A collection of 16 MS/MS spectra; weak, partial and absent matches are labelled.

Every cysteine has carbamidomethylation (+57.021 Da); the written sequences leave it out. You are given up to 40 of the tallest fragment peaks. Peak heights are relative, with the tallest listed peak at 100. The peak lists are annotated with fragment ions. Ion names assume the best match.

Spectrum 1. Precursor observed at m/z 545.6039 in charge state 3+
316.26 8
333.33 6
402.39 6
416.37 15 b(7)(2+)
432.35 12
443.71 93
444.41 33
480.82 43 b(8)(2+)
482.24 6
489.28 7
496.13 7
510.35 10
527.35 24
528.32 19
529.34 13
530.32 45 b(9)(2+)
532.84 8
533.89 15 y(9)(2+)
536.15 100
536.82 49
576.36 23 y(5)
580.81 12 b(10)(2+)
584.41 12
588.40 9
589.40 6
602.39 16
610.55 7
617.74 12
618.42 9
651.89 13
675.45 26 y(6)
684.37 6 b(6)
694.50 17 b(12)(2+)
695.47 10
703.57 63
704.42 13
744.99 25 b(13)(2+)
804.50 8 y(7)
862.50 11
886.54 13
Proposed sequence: GRPEEDFEVTNLTK
Probability: 0.99
PTMs: none
Chemical formula: C70H111N19O26

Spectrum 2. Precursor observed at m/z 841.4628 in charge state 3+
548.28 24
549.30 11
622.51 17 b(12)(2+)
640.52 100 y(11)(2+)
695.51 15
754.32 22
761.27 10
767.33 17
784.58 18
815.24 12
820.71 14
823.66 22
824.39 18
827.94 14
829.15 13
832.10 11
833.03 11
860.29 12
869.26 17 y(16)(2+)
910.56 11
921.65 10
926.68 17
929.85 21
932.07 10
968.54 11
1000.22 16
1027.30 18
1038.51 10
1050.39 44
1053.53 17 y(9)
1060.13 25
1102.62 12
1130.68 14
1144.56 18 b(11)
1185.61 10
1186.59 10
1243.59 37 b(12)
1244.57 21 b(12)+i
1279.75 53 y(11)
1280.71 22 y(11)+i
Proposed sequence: QLINFVAADDGVPEPEIIIEVLK
Probability: 0.90
PTMs: none
Chemical formula: C116H188N26O36

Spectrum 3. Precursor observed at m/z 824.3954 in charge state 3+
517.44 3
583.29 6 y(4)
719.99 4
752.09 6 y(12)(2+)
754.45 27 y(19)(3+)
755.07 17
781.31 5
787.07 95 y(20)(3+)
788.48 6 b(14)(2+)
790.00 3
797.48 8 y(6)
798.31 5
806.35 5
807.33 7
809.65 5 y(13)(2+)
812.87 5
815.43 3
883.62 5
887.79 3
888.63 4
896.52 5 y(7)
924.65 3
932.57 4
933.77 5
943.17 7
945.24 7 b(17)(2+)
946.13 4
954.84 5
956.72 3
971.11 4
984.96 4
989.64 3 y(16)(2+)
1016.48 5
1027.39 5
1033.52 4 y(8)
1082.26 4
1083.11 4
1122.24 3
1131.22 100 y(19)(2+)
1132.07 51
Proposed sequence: LPPGEDMNDWIAVHVVDFFNR
Probability: 0.99
PTMs: none
Chemical formula: C113H163N29O32S

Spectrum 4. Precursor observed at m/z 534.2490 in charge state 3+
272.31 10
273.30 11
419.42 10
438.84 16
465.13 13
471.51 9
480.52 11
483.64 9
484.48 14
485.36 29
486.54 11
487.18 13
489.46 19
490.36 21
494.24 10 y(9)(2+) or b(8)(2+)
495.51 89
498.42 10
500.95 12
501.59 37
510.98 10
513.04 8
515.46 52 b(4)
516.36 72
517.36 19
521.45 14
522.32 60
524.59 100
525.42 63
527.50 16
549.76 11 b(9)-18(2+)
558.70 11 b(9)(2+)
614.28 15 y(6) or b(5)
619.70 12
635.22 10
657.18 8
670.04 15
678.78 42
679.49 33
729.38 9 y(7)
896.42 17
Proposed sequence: QKEEVEEDEPSPGK
Probability: 0.90
PTMs: none
Chemical formula: C66H105N17O29

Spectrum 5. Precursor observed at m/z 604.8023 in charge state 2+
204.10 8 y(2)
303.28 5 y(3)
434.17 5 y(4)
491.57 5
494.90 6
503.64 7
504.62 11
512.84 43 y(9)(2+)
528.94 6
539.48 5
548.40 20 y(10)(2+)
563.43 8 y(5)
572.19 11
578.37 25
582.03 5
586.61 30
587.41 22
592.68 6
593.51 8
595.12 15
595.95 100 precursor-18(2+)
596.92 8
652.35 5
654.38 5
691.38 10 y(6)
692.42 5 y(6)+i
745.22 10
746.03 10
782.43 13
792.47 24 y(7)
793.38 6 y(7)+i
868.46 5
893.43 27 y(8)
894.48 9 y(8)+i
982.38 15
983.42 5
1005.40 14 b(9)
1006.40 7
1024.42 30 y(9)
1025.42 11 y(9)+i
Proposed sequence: IAMTTQEMVGK
Probability: 0.99
PTMs: none
Chemical formula: C50H89N13O17S2

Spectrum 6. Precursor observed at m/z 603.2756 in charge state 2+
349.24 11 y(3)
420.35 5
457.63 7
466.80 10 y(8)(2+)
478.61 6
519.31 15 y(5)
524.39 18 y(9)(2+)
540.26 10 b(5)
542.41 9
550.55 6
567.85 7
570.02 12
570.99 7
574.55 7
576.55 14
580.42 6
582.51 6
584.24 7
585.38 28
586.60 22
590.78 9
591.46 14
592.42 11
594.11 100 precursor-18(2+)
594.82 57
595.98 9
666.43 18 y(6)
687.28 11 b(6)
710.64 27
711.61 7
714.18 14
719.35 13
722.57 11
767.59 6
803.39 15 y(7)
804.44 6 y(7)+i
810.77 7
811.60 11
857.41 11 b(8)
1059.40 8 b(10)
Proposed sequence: GTDEHFGISDK
Probability: 0.99
PTMs: none
Chemical formula: C51H76N14O20

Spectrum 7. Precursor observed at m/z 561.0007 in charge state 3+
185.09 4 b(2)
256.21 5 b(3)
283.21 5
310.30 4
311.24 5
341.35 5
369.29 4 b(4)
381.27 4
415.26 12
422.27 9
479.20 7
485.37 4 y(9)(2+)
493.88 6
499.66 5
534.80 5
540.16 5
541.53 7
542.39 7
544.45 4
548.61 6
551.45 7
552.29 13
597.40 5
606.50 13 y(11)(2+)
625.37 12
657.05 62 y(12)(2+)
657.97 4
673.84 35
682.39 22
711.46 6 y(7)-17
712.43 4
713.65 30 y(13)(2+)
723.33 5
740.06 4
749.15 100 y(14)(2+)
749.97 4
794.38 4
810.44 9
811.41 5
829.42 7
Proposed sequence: ALAITEIKLNDVPVGK
Probability: 0.99
PTMs: none
Chemical formula: C76H133N19O23

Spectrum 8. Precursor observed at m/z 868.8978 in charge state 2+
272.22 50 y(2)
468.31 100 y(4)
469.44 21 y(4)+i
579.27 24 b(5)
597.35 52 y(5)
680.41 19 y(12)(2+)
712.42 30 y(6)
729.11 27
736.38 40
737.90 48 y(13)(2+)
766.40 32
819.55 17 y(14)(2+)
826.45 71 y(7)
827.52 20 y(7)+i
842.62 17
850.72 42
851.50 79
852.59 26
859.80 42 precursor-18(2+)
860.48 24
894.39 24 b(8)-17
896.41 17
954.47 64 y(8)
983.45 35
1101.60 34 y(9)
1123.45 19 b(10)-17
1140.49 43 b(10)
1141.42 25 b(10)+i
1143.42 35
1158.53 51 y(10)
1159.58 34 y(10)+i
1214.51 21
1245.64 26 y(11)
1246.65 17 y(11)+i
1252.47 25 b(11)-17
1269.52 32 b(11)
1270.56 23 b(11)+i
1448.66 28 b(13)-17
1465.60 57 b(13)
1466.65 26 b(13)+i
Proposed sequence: VYDNSGFQNDEPVPR
Probability: 0.99
PTMs: none
Chemical formula: C75H109N21O27

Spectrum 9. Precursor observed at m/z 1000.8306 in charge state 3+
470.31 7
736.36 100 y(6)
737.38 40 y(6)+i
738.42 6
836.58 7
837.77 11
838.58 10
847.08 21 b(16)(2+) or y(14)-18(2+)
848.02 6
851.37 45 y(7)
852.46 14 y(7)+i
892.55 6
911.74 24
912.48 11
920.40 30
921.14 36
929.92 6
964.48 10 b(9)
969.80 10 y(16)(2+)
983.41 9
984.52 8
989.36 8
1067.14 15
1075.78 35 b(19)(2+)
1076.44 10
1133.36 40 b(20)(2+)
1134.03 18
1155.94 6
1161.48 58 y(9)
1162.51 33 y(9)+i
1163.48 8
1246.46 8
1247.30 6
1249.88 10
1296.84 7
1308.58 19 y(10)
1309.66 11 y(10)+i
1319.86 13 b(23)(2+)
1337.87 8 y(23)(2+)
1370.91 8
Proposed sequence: VLNPPFKPAVVQTDDAFYFDPEFTSR
Probability: 0.90
PTMs: none
Chemical formula: C141H202N32O41

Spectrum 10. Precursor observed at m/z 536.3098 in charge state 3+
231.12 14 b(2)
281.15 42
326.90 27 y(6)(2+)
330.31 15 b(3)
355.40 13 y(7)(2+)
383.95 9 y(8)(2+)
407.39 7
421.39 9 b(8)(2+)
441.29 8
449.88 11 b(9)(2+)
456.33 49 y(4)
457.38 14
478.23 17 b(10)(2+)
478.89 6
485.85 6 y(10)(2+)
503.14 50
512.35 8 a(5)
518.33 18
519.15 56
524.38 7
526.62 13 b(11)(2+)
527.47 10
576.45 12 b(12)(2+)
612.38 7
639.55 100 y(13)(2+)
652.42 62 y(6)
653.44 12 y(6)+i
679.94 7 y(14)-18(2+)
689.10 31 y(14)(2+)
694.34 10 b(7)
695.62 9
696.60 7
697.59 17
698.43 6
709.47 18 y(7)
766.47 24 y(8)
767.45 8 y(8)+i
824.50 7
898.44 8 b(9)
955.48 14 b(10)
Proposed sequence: VMVPLPGFGGPVPALR
Probability: 0.99
PTMs: none
Chemical formula: C76H123N19O17S

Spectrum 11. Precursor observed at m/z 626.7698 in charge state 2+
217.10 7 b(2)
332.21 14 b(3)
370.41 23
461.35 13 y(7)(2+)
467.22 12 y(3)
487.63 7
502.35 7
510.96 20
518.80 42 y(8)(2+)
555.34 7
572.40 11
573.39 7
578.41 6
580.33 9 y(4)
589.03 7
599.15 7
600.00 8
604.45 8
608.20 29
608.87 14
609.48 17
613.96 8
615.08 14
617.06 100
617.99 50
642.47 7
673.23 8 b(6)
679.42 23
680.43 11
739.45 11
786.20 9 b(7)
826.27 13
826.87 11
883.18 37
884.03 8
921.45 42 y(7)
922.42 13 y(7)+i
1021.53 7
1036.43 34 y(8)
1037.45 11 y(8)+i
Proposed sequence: SEDPDEIEYR
Probability: 0.90
PTMs: none
Chemical formula: C52H77N13O23

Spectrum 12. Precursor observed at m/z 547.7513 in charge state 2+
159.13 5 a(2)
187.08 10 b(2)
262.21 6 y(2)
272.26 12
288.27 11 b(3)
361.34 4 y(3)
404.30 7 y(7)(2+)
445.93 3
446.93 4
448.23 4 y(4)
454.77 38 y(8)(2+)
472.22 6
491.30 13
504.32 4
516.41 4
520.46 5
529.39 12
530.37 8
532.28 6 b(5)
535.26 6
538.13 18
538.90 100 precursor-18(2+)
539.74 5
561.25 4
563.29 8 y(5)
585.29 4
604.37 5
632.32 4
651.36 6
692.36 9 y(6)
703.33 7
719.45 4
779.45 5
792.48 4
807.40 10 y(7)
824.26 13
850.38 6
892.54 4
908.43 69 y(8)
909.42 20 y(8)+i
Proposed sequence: SVTDEDSVSR
Probability: 0.99
PTMs: none
Chemical formula: C42H71N13O21

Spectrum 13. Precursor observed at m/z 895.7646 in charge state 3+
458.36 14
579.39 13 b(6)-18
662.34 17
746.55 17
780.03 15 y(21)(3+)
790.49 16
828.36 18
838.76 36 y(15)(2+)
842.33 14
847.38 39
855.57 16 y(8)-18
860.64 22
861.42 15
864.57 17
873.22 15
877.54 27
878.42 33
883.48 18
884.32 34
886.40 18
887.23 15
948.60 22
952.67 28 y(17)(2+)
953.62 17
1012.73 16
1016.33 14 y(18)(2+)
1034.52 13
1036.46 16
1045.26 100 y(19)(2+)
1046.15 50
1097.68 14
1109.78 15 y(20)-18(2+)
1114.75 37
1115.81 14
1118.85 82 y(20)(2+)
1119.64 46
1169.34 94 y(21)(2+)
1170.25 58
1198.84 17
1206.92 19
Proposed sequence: GAGYTFGQDISETFNHSNALTLVSR
Probability: 0.90
PTMs: none
Chemical formula: C117H177N33O40

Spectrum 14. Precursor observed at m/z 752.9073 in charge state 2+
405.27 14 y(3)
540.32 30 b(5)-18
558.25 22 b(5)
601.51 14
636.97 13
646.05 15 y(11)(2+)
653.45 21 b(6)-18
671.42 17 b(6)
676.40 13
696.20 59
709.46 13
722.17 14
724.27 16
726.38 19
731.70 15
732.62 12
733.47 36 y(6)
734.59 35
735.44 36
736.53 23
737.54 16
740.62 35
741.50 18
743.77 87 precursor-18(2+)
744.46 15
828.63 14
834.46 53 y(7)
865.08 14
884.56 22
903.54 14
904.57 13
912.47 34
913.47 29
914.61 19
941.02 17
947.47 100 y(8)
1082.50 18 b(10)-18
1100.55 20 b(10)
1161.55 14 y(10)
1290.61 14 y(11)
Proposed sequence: TIETILTNTLEEK
Probability: 0.99
PTMs: none
Chemical formula: C65H113N15O25

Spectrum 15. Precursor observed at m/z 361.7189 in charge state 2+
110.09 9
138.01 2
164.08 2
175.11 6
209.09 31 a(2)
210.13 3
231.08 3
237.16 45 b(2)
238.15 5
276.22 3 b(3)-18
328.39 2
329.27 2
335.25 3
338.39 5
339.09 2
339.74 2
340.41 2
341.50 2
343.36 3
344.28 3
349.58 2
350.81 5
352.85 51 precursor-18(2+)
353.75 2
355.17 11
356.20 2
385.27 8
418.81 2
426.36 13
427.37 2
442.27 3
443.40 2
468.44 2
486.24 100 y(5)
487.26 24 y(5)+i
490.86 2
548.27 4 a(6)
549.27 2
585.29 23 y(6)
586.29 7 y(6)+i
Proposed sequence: HVGPGKK
Probability: 0.70

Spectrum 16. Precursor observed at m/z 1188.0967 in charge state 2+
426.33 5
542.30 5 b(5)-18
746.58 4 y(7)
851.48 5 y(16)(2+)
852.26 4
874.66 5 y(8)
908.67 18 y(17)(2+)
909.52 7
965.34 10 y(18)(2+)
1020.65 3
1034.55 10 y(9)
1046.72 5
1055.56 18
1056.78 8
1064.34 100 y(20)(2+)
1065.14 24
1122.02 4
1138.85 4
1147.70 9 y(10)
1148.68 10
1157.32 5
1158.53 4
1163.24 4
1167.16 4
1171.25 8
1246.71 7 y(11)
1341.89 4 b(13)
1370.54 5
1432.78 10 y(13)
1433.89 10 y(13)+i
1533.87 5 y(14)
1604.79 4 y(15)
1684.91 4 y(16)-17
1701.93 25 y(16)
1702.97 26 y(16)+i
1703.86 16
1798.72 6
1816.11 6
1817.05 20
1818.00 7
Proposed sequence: TFPTINPATGEVICQVAEGDKK
Probability: 0.99
PTMs: only the fixed ones
Chemical formula: C103H167N27O35S

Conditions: Source species: Magallana gigas. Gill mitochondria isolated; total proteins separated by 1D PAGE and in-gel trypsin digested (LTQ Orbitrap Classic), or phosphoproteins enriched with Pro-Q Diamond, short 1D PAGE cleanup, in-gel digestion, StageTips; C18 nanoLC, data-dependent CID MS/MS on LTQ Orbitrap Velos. The protease here was trypsin. Low-resolution MS/MS; allow 0.5 m/z on fragment masses.